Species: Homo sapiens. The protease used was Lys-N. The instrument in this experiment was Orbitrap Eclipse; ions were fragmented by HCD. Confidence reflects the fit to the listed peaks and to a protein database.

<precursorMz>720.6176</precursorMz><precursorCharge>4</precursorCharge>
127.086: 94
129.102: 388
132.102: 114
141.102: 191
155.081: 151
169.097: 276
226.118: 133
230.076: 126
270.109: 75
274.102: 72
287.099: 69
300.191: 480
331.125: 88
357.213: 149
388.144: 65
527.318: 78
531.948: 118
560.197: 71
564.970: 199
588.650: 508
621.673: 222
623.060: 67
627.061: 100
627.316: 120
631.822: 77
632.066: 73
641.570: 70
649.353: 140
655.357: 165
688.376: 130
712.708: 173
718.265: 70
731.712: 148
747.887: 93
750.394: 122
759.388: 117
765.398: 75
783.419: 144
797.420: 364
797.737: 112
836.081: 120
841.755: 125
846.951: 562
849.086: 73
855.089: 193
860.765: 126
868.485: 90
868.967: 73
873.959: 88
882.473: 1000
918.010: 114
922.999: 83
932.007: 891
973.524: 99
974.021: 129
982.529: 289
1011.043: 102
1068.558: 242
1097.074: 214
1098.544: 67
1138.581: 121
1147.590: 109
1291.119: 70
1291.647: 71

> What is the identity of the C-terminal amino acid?
L/I, that is, leucine or isoleucine.

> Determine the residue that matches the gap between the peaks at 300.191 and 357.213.
For a gap of 57.022, the match is glycine (G), with residue mass 57.021.

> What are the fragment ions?
132.102 [y1 +L]; 300.191 [y3 +PA]; 357.213 [y4 +G]; 1291.119 [y25 2+]; 527.318 [b5]; 747.887 [b13 2+]; 797.420 [b14 2+ +V]; 531.948 [b14 3+]; 846.951 [b15 2+ +V]; 564.970 [b15 3+]; 882.473 [b16 2+ +A]; 588.650 [b16 3+]; 932.007 [b17 2+ +V]; 621.673 [b17 3+]; 982.529 [b18 2+ +T]; 655.357 [b18 3+]; 1011.043 [b19 2+ +G]; 1068.558 [b20 2+ +D]; 712.708 [b20 3+]; 1097.074 [b21 2+ +G]; 731.712 [b21 3+]; 1147.590 [b22 2+ +T]; 765.398 [b22 3+]; 841.755 [b24 3+ +ND]; 860.765 [b25 3+ +G]; 169.097 [b2-NH3]; 141.102 [b3-H2O 2+]; 873.959 [b16-NH3 2+]; 922.999 [b17-H2O 2+]; 973.524 [b18-H2O 2+]; 974.021 [b18-NH3 2+]; 1138.581 [b22-H2O 2+]; 127.086 [int GP-CO]; 155.081 [int GP]; 226.118 [int GPA]; 230.076 [int ND]; 270.109 [int DGP]; 274.102 [int TGD]; 287.099 [int NDG]; 331.125 [int TND]; 388.144 [int DGTN]

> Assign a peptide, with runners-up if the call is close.
#1 KGIIDSTHTEQRQVVAVTGDGTNDGPAL, 99%